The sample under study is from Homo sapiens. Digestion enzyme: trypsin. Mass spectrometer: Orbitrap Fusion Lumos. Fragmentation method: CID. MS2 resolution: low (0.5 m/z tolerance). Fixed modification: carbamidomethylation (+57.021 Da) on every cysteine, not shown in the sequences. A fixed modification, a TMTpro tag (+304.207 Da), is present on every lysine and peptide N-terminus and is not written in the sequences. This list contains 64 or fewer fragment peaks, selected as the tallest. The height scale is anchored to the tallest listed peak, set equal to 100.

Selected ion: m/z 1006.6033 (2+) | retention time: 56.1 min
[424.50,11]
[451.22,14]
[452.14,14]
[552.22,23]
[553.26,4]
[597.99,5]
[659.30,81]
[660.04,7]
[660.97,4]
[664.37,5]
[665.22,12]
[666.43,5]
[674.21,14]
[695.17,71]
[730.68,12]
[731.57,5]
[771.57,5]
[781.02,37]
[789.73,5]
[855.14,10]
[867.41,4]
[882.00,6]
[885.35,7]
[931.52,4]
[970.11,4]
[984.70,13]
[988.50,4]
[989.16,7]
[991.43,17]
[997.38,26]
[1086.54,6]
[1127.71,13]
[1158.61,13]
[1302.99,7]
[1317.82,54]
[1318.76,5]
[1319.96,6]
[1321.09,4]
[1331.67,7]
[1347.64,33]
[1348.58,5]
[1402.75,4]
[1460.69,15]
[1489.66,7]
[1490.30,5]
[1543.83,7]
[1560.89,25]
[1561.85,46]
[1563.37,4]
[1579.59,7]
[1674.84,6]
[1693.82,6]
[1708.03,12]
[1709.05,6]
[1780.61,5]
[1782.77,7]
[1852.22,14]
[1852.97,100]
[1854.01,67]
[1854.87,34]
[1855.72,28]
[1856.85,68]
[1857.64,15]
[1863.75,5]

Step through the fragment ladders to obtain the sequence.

Precursor at m/z 1006.6033 and 2+, hence neutral mass 2011.192 Da.

y ladder (C-terminus first), start = water + proton (19.018):
y1 451.22: +432.20 = K(+304.21)
y3 665.22: +214.00 = a gap consistent with D + V, or L/I + T
y5 885.35: +220.13 = a gap consistent with G + Y
y6 1317.82: +432.47 = K(+304.21)
y8 1489.66: +171.84 = a gap consistent with A + T, or D + G
y9 1560.89: +71.23 = A
From: last y ion; to: whole peptide (MH+); difference: 451.31 = F with the terminal +304.21

b ions in order from the N-terminus, measured from a proton (1.007):
b ion 695.17: +694.16 = residues not identified by this step
b ion 1127.71: +432.54 = K(+304.21)
b ion 1347.64: +219.93 = a gap consistent with G + Y
b ion 1460.69: +113.05 = L/I
b ion 1561.85: +101.16 = T
Mass difference, last b ion to MH+ minus H2O: 432.34 = K(+304.21)

Partial sequence: FA(171.84 Da)K(219.93 Da)LTK. Any L could be I.

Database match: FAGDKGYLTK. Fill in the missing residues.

171.84: GD, 172.048 by calculation
219.93: GY, 220.085 by calculation
Its calculated mass is 2011.192 Da, and the precursor gives 2011.192.

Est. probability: 0.99
Fragment matches: y1 (451.22); y2 or a3 (552.22); y6^2+ (659.30); y3 (665.22); b7^2+ (674.21); b4 (695.17); b8^2+ (730.68); y9^2+ (781.02); y5-H2O (867.41); y5 (885.35); parent-H2O^2+ (997.38); b5 (1127.71); y6 (1317.82); y6 13C (1318.76); b7 (1347.64); b7 13C (1348.58); b8 (1460.69); y8 (1489.66); y9 (1560.89); b9 (1561.85)